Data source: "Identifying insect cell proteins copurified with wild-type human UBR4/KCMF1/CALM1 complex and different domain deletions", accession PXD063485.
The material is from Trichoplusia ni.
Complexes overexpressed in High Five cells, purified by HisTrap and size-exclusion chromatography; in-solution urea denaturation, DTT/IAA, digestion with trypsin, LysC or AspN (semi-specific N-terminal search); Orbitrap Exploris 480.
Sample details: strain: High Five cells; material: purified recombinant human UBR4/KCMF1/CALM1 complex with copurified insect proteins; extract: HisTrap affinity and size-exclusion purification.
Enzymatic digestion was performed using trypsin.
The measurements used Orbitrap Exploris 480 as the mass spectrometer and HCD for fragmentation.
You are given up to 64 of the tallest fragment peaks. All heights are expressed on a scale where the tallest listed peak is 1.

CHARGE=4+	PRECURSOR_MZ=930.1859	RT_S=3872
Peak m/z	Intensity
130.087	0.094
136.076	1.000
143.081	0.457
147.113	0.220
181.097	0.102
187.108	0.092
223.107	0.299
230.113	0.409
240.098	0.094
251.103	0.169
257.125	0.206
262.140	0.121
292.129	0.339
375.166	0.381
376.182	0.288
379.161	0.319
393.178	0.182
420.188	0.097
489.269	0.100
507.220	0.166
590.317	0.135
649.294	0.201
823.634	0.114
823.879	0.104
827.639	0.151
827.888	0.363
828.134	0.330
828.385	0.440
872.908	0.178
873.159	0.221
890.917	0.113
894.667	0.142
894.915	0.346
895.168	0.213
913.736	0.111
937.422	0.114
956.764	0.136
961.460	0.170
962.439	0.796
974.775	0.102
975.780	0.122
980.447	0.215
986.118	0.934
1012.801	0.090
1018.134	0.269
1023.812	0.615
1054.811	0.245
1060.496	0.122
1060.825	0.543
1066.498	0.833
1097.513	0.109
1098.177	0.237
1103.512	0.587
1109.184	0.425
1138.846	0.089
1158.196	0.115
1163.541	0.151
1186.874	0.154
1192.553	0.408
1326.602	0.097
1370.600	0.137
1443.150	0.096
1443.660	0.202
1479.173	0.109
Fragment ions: 136.076 imm. Y | 986.118 y25^3 | 1066.498 y27^3 | 962.439 y24^3 | 1023.812 y26^3 | 143.081 b1 | 1109.184 y28^3 | 230.113 b2 | 1192.553 y30^3 | 375.166 b3-H2O | 894.915 y30^4 M+1 | 292.129 int. YQ | 379.161 int. SYQ | 223.107 int. SY-CO | 376.182 y3 | 873.159 y29^4 M+1 | 147.113 y1 | 895.168 y30^4 M+2 | 257.125 int. QQ | 1443.660 y24^2 M+1 | 649.294 b5 | 393.178 b3 | 872.908 y29^4 | 961.460 y9 | 251.103 int. SY | 507.220 int. SYQQ | 1163.541 y29^3 | 894.667 y30^4 | 590.317 y5 | 262.140 y2 | 489.269 y4 | 420.188 y11^3 | 1443.150 y24^2 | 130.087 y1-NH3
Leading candidate: [Carbamyl]-VSYQQIAPHMTRQFQSRC[Carbamidomethyl]PTC[Carbamidomethyl]HGQGETINDK, weak, 40%
Measured neutral mass: 3716.714 Da